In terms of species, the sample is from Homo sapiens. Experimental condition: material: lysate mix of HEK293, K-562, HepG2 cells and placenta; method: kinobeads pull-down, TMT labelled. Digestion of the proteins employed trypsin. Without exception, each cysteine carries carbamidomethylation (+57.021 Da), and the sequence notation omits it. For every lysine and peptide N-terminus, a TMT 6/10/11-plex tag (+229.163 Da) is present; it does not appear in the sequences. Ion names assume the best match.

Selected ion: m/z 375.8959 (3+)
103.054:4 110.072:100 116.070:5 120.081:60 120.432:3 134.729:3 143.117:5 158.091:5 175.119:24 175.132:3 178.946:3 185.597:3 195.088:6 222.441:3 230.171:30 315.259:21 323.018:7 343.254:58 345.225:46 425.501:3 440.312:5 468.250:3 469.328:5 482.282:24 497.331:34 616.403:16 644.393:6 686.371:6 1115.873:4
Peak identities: 175.12 [y1 +R] | 345.23 [y3 +GL] | 482.28 [y4 +H] | 686.37 [y6 +GF] | 343.25 [b1 +L] | 440.31 [b2 +P] | 497.33 [b3 +G] | 644.39 [b4 +F] | 158.09 [y1-NH3] | 315.26 [a1] | 469.33 [a3] | 616.40 [a4] | 195.09 [internal HG] | 110.07 [imm(H)] | 120.08 [imm(F)] | 230.17 [tag ion]
Peptide call: LPGFHGLR (near certain, 99%)
PTMs: only the fixed ones
Chemical formula: C50[13C]4H85N14[15N]O11
Mass error: +0.1 ppm
Intensity explained: 90%
Bond coverage: 6 of 7
Organism: Homo sapiens
Neutral mass: 1124.666 Da
Residues whose order the peaks leave open: G6-L7